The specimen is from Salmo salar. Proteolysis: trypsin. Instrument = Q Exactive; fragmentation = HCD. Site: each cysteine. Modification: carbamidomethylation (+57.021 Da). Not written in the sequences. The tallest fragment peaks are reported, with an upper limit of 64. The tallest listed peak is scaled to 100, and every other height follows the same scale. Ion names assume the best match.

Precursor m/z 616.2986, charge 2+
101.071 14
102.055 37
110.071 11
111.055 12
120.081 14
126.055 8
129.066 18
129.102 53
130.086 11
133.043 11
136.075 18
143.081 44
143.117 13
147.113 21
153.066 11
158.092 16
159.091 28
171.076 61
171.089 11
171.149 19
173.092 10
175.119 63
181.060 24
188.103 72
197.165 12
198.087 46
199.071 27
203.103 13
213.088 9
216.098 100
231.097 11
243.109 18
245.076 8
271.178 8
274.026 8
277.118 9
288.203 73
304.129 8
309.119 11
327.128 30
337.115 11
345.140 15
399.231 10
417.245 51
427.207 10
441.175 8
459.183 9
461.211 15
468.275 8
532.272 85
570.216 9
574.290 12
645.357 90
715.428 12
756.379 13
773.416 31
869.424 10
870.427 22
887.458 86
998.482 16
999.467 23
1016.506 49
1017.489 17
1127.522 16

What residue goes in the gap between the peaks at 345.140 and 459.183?
That is a gap of 114.043, so it matches asparagine (N) (residue mass 114.043).

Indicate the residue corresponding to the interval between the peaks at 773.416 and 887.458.
For a gap of 114.042, the match is asparagine (N), with residue mass 114.043.

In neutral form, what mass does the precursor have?
The expression (m/z − 1.00728) × 2 evaluates to 1230.583 Da.

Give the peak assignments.
y1 at 175.119, y2 at 288.203, y3 at 417.245, y4 at 532.272, y5 at 645.357, y6 at 773.416, y7 at 887.458, y8 at 1016.506, b2 at 216.098, b3 at 345.140, b4 at 459.183, y1-NH3 at 158.092, y2-NH3 at 271.178, y3-H2O at 399.231, y7-NH3 at 870.427, y8-H2O at 998.482, y8-NH3 at 999.467, b2-H2O at 198.087, b2-NH3 at 199.071, b3-H2O at 327.128, b4-H2O at 441.175, b5-NH3 at 570.216, a2 at 188.103, int TE-CO at 203.103, int TE-H2O at 213.088, int TE at 231.097, int NQ at 243.109, int DE at 245.076, immonium Q at 101.071, immonium E at 102.055

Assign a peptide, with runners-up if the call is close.
NTENQLDELR
Est. probability: 0.99

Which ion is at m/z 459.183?
The annotation at m/z 459.183 is b4, which stands for the first 4 residues (NTEN), charge 1+.